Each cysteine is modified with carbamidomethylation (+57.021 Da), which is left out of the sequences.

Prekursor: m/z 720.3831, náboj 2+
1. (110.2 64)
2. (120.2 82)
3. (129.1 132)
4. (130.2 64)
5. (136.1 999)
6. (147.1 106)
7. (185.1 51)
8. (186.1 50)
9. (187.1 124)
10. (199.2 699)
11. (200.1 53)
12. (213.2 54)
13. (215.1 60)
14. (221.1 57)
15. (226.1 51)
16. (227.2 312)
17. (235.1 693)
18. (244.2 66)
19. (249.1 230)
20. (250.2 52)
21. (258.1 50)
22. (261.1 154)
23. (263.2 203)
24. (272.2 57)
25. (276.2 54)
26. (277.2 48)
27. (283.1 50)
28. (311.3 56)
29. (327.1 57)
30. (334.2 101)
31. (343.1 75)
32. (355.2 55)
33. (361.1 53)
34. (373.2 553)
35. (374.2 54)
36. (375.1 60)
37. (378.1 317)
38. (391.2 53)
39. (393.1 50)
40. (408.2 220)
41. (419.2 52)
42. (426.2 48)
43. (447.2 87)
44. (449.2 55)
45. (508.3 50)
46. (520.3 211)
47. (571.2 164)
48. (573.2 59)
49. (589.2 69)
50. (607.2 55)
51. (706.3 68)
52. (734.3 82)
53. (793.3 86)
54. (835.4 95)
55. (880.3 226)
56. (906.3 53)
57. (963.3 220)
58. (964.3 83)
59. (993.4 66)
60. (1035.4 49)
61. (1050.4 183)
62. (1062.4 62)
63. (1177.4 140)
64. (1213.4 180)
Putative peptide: LIYGISSWFPEK
How sure: 99%
Other candidates: none
Modifications: none; Elemental formula: C71H102N14O18; Monoisotopic mass: 1438.7497 Da; Bonds covered: 10 of 11; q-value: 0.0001; From protein: Virion structural protein (SPN3US_0149, G5DEP2); Protein positions: 239-250; Species: Salmonella phage; Neutral mass: 1438.752 Da
Fragment annotation: F immonium 120.2, y1-H2O 129.1, Y immonium 136.1, y1 147.1, a2 199.2, b2 227.2, y2-H2O 258.1, y2 276.2, y3-H2O 355.2, y3 373.2, y3 13C 374.2, a4 419.2, b4 447.2, y4 520.3, y10++ 607.2, y5 706.3, b7 734.3, y6 793.3, y7 880.3, y9 1050.4, y10 1213.4

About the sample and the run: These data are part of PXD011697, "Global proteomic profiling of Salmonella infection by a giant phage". Source species: Salmonella phage SPN3US. Cleavage enzyme: trypsin. What were the spectra measured on? Orbitrap Fusion Lumos. Fragment tolerance: 0.5 m/z.